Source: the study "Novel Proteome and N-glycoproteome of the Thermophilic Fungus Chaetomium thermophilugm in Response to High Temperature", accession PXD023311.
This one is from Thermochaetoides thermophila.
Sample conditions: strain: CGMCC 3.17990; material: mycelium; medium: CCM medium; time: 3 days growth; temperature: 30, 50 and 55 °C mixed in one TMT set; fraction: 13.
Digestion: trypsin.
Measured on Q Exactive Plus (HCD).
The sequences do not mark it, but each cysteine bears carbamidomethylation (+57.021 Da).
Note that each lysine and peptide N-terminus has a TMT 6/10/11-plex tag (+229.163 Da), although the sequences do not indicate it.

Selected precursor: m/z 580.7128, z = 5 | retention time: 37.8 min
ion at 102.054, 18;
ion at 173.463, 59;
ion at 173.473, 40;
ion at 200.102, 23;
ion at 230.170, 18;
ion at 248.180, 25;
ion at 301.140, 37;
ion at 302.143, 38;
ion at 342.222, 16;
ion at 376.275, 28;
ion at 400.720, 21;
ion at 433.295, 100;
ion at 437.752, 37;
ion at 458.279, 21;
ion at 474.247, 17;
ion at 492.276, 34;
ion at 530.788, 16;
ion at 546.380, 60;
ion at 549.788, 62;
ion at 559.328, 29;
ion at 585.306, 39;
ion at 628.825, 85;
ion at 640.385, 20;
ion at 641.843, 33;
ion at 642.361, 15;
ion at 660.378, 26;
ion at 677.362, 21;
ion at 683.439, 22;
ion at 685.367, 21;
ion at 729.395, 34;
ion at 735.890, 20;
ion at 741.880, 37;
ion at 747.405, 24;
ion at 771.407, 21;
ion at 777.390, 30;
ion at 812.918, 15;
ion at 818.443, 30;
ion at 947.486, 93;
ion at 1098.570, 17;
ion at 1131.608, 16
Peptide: DITTSAEIAQVATISAN(+0.98)GDQHIGK
Probability correct: 0.98
PTMs: deamidation on N17 | Elemental formula: C118[13C]8H209N31[15N]2O44 | Monoisotopic mass: 2898.5340 Da | Mass error: -2.2 ppm | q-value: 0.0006 | Protein: Mitochondrial heat shock protein 60-like protein (CTHT_0006080, G0RYB3) | Protein positions: 163-186 | Taxon: Chaetomium thermophilum | Observed mass: 2898.528 Da | Order not fixed by the main ion series: D1-I2, I8-A9, Q10-V11, G18-Q20
Interpreted peaks: [(433.295, "y2"), (947.486, "b7"), (628.825, "y10^2"), (549.788, "y8^2"), (546.380, "y3"), (585.306, "y9^2"), (729.395, "b5-H2O"), (492.276, "y7^2"), (818.443, "b6"), (559.328, "b3"), (376.275, "y1"), (660.378, "b4"), (747.405, "b5"), (200.102, "AQ internal"), (683.439, "y4"), (458.279, "b2"), (771.407, "y13^2"), (685.367, "y11^2"), (735.890, "y12^2"), (230.170, "intact tag"), (102.054, "immonium E"), (1098.570, "y8"), (342.222, "y4^2"), (1131.608, "b9"), (642.361, "b4-H2O")]